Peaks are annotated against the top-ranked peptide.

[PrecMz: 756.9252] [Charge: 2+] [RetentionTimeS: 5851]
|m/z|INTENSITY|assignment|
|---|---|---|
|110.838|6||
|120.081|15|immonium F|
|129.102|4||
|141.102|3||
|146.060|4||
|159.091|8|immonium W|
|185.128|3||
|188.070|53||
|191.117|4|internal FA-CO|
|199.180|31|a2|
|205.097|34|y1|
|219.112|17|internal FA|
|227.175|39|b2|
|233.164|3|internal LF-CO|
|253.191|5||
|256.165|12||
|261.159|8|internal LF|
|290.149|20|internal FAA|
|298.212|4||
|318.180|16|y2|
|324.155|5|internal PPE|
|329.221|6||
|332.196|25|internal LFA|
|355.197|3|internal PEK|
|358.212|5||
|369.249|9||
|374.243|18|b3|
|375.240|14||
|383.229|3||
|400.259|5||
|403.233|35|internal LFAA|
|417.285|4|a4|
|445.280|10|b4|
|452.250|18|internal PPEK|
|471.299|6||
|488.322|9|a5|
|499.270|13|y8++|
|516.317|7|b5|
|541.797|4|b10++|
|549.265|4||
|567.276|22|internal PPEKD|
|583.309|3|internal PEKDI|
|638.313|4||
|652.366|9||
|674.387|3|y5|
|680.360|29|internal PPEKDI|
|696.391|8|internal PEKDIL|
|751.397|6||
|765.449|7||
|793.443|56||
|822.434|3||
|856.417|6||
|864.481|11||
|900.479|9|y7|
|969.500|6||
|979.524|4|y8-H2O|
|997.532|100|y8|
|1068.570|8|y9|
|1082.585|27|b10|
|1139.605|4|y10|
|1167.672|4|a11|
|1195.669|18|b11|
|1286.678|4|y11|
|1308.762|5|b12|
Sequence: ILFAAPPEKDILW [99%]
Formula: C75H113N15O18
Mass error: -2.0 ppm
Cleavages seen: 9 of 12
From protein: Leucine--tRNA ligase, mitochondrial (LARS2, Q15031)
Protein positions: 666-678
Species: Homo sapiens
Precursor neutral mass: 1511.836 Da

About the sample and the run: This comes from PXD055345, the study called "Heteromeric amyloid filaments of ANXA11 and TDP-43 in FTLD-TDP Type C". The sample comes from Homo sapiens. Experimental condition: material: prefrontal cortex, sarkosyl-insoluble filament extract; clinical group: FTLD-TDP type C; extract: sarkosyl-insoluble, chymotrypsin digest; fraction: 2. The sample was digested using chymotrypsin. Tandem mass spectra were obtained on Q Exactive Plus by means of HCD fragmentation.